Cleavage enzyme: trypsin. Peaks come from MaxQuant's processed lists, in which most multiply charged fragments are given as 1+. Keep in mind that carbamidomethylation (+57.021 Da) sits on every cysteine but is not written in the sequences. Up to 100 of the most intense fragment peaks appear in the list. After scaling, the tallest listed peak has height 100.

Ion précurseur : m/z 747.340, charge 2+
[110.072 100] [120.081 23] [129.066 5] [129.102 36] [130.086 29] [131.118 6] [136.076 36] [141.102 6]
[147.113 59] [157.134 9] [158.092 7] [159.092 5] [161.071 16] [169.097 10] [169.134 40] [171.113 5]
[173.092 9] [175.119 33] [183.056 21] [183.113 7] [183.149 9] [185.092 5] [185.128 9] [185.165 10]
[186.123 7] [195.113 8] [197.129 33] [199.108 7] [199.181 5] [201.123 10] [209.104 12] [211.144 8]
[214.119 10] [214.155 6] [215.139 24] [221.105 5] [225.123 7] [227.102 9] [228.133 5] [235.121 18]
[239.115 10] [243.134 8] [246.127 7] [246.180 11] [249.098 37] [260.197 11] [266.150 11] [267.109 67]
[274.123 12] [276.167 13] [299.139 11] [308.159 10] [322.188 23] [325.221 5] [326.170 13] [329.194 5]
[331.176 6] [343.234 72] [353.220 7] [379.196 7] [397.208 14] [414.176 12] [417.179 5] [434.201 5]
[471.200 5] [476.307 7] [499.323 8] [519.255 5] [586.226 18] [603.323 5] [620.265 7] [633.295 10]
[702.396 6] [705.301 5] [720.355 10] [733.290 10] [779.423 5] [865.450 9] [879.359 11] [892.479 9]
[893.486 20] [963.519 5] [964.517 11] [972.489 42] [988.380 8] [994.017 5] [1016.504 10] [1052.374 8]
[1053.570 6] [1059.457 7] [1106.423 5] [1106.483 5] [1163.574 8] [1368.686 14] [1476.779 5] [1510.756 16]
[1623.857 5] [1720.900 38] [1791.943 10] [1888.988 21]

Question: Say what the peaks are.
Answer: 110.07 [Imm-H]; 343.23 [y3]; 267.11 [b2]; 147.11 [y1]; 249.10 [b2-H2O]; 129.10 [y1-H2O]; 130.09 [y1-NH3]; 120.08 [Imm-F]; 586.23 [b5]; 414.18 [b3]; 246.18 [y2]; 733.29 [b6]; 239.12 [a2]; 1016.50 [y10-CH4SO]; 988.38 [b9-CH4SO]; 499.32 [y5]; 1052.37 [b9]; 1163.57 [y11-CH4SO]; 353.22 [int. GVPV]; 471.20 [b4]; 325.22 [y3-H2O]; 705.30 [a6]

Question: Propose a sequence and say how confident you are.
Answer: [Acetyl]-SHFGDFM[Oxidation]DGVPVK
Reliability: near certain, 99%
Could also be: nothing close

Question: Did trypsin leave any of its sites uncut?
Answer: Zero missed sites.

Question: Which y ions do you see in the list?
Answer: y1, y2, y3 and y5.

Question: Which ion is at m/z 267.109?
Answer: Peak at m/z 267.109, assigned b2: the first 2 residues (SH), charge 1+.

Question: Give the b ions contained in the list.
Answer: b2, b3, b4, b5, b6 and b9.